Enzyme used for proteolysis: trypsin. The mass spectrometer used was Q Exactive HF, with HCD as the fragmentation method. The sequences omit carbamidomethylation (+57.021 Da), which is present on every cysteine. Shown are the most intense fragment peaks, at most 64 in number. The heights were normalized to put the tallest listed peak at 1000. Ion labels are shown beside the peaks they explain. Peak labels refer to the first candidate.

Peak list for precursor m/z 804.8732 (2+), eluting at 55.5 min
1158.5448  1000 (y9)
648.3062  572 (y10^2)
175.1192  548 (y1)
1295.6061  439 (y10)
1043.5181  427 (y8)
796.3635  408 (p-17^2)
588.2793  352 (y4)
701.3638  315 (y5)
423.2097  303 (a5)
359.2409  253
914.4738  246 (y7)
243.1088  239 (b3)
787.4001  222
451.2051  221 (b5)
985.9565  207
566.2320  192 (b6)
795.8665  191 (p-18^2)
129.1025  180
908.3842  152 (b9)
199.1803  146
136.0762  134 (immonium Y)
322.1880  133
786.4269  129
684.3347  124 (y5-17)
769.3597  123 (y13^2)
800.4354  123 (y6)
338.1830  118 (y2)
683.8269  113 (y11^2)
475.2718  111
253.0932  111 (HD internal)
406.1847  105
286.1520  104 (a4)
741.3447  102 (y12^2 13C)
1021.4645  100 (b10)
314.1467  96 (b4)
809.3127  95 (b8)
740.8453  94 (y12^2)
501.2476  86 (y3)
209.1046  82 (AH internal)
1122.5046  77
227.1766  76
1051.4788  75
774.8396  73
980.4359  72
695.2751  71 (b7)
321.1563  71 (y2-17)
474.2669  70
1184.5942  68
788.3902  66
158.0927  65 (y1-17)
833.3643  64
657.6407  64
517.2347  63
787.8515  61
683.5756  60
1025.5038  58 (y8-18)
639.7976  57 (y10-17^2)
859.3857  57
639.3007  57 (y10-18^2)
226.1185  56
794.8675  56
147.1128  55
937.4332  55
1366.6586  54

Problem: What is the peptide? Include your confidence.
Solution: AGNAHDENVLSYYR
Estimated probability: 0.99

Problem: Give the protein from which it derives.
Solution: Inositol 1,4,5-trisphosphate-gated calcium channel ITPR3 (ITPR3, Q14573), residues 717 to 730.